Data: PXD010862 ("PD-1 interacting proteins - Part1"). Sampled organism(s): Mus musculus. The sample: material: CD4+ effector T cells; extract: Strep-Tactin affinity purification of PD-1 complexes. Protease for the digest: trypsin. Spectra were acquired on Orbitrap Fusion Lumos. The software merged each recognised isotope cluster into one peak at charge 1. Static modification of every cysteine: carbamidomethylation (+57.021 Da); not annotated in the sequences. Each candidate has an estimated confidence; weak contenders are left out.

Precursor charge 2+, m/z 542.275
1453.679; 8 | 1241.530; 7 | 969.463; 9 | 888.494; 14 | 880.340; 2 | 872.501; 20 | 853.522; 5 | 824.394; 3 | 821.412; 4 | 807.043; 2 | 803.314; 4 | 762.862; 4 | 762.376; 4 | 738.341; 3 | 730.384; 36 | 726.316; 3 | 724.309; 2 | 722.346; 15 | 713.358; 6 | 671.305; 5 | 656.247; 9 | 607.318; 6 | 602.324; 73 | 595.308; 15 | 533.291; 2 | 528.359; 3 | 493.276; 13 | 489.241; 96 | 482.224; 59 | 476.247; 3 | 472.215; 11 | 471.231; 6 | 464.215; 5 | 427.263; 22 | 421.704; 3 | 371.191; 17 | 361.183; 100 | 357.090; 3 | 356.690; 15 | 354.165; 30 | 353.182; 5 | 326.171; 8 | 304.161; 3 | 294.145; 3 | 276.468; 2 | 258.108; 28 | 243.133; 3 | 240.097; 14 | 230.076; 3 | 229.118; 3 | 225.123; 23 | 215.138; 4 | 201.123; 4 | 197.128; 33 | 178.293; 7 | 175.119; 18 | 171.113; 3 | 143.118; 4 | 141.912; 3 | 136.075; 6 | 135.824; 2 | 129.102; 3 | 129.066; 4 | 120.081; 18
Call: [-17.0265]-QLEQLQGER - 99%
Mods: cyclisation to pyroglutamate on the N-terminus
Residues whose order the peaks leave open: Q1-L2
Peak labels: 175.119 [y1] | 304.161 [y2] | 361.183 [y3] | 489.241 [y4] | 602.324 [y5] | 730.384 [y6] | 225.123 [b2] | 354.165 [b3] | 482.224 [b4] | 595.308 [b5] | 471.231 [y4-H2O] | 472.215 [y4-NH3] | 713.358 [y6-NH3] | 356.690 [y6-H2O^2+] | 421.704 [y7-NH3^2+] | 464.215 [b4-H2O] | 762.376 [b7-H2O] | 197.128 [a2] | 326.171 [a3] | 215.138 [int LE-CO] | 240.097 [int EQ-H2O] | 243.133 [int LE] | 258.108 [int EQ] | 353.182 [int LEQ-H2O] | 371.191 [int LEQ]